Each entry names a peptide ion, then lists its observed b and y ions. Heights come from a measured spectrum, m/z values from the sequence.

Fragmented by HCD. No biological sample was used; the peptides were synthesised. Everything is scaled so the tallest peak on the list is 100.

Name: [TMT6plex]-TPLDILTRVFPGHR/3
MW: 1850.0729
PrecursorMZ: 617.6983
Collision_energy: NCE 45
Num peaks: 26
175.119 89 y1
185.103 1 y3^2
233.630 2 y4^2
312.178 5 y2
331.218 51 b1
369.199 5 y3
428.271 2 b2
434.749 1 y7^2
466.252 31 y4
541.355 13 b3
541.815 2 y9^2
570.353 8 b8^2
598.357 22 y10^2
613.320 19 y5
619.887 3 b9^2
655.870 2 y11^2
656.382 100 b4
693.421 3 b10^2
712.389 22 y6
741.948 2 b11^2
760.938 8 y13^2
769.466 22 b5
770.458 10 b12^2
838.988 2 b13^2
882.550 8 b6
983.597 3 b7

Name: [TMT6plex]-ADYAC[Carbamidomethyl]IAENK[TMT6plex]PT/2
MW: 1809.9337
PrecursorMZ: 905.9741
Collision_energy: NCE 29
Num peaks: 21
217.118 2 y2
301.207 8 b1
416.234 35 b2
574.376 6 y3
579.298 10 b3
650.335 11 b4
688.419 11 y4
797.919 100 b10^2
810.365 12 b5
817.462 7 y5
846.445 7 b11^2
888.499 14 y6
923.449 11 b6
994.487 9 b7
1001.583 5 y7
1123.529 11 b8
1161.614 6 y8
1232.651 7 y9
1237.572 4 b9
1395.714 10 y10
1510.741 3 y11

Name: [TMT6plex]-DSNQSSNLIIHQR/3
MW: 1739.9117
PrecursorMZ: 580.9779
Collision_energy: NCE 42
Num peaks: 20
175.119 51 y1
220.622 25 y3^2
277.164 8 y4^2
303.178 36 y2
333.706 3 y5^2
345.197 34 b1
432.229 50 b2
440.236 67 y3
546.272 88 b3
553.320 100 y4
666.405 56 y5
674.331 45 b4
761.363 16 b5
779.489 17 y6
848.395 11 b6
893.532 12 y7
962.438 29 b7
980.564 10 y8
1067.596 4 y9
1075.522 4 b8

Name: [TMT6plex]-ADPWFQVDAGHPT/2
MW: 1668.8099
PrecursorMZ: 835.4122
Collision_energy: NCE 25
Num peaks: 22
217.118 25 y2
301.207 4 b1
354.177 6 y3
411.199 4 y4
416.234 52 b2
482.236 15 y5
597.263 4 y6
696.331 2 y7
699.366 6 b4
727.357 100 b11^2
775.883 6 b12^2
824.390 1 y8
846.435 7 b5
971.458 1 y9
974.493 5 b6
1073.562 5 b7
1188.589 13 b8
1254.590 15 y11
1259.626 6 b9
1316.647 23 b10
1369.617 1 y12
1453.706 6 b11

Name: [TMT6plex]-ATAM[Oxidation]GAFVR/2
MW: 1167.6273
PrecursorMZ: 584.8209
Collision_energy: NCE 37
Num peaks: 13
175.119 100 y1
274.187 8 y2
301.207 27 b1
402.255 18 b2
421.256 3 y3
473.292 22 b3
492.293 9 y4
549.314 34 y5
620.328 3 b4
748.386 25 b6
868.435 6 y8
895.455 17 b7
994.523 6 b8

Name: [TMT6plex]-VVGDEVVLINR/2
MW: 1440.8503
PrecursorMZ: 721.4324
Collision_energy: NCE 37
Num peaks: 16
175.119 100 y1
289.162 8 y2
329.239 66 b1
402.246 9 y3
428.307 18 b2
485.328 6 b3
515.330 9 y4
600.355 33 b4
729.398 45 b5
828.466 49 b6
842.509 28 y7
927.535 30 b7
957.536 3 y8
1014.558 19 y9
1040.619 11 b8
1113.626 20 y10